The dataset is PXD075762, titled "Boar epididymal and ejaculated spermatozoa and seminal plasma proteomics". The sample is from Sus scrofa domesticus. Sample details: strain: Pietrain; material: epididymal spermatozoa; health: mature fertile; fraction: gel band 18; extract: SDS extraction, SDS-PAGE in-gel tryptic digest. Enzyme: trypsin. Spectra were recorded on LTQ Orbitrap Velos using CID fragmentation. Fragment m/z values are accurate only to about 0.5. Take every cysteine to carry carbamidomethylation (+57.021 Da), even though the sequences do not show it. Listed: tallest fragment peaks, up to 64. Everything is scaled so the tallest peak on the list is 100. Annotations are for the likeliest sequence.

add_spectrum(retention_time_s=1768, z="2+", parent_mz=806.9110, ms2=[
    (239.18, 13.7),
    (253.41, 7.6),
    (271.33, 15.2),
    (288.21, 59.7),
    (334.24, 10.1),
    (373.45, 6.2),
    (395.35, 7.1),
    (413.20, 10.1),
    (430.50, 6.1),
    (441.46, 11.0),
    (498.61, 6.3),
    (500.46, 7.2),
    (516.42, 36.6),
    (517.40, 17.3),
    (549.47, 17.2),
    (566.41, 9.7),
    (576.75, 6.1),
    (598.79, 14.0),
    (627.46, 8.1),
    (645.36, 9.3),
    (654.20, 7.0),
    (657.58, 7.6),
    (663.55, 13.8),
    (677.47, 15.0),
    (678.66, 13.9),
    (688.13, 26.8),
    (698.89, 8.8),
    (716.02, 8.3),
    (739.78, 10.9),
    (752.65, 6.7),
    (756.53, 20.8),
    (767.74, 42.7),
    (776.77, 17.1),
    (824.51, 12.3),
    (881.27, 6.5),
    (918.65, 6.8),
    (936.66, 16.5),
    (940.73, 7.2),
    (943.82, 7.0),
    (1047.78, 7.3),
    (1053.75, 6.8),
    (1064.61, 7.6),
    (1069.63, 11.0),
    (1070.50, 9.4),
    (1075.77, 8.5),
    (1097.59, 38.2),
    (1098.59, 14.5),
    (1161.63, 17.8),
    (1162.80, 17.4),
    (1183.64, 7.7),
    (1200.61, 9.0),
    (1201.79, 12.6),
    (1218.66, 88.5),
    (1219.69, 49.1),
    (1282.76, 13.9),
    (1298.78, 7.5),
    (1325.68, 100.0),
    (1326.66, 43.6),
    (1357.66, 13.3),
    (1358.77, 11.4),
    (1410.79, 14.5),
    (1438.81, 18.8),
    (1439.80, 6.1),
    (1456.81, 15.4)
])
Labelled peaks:
ion	m/z
y2 +LR	288.21
y4 +VE	516.42
y5 +E	645.36
y8 +FGS	936.66
y9 +Q	1064.61
y10 +P	1161.63
y11 +G	1218.66
y12^2 +R	688.13
y13^2 +H	756.53
b2 +TH	239.18
b6	677.47
b7 +F	824.51
b8^2 +G	441.46
b10 +SE	1097.59
b12 +VE	1325.68
b12^2	663.55
b13 +L	1438.81
y2-17	271.33
y5-18	627.46
y8-18	918.65
y11-18	1200.61
a10	1069.63
a13	1410.79
b5 or b10^2	549.47
b10 M+1	1098.59
y11 M+1	1219.69
b12 M+1	1326.66
b13 M+1	1439.80
Match: THRGPQFGSEVELR [99%]
Modifications: none | Chemical formula: C69H109N23O22 | Explained intensity: 65% | Cleavages seen: 12 of 13 | Measured neutral mass: 1611.807 Da